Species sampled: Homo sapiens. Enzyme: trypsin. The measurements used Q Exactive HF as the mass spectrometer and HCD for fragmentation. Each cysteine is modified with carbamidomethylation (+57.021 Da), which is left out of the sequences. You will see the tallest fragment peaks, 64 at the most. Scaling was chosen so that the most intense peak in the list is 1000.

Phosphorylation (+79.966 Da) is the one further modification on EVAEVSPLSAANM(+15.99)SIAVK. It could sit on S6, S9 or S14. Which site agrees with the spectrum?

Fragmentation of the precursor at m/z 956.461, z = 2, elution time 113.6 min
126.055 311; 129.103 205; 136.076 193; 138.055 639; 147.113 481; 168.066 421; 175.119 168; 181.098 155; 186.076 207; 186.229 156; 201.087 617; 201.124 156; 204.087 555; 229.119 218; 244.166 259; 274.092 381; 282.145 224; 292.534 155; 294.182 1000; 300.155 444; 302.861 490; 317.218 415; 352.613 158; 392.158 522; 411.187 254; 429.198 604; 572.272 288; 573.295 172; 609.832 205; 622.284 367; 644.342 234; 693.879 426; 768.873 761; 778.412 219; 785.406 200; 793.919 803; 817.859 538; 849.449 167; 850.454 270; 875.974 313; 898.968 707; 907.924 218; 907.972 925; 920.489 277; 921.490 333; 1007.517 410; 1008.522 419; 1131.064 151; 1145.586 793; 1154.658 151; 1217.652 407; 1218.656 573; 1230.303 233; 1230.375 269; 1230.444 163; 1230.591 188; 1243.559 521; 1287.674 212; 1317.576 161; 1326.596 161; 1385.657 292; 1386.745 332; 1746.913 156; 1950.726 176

The site turns out to be S6: EVAEVS(+79.97)PLSAANM(+15.99)SIAVK. y10 at 1007.517 and y12 at 1217.652 will fit S6 but will not fit S9. y9 at 920.489, y10 at 1007.517 and y12 at 1217.652 can be explained by S6 but not by S14.

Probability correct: 99%
Assigned peaks: {"429.198": "b4", "1218.656": "y12 13C", "147.113": "y1", "300.155": "b3", "1008.522": "y10 13C", "317.218": "y3", "1007.517": "y10", "1217.652": "y12", "920.489": "y9", "411.187": "b4-H2O", "282.145": "b3-H2O", "778.412": "y7", "229.119": "b2", "129.103": "y1-H2O", "849.449": "y8", "201.124": "a2"}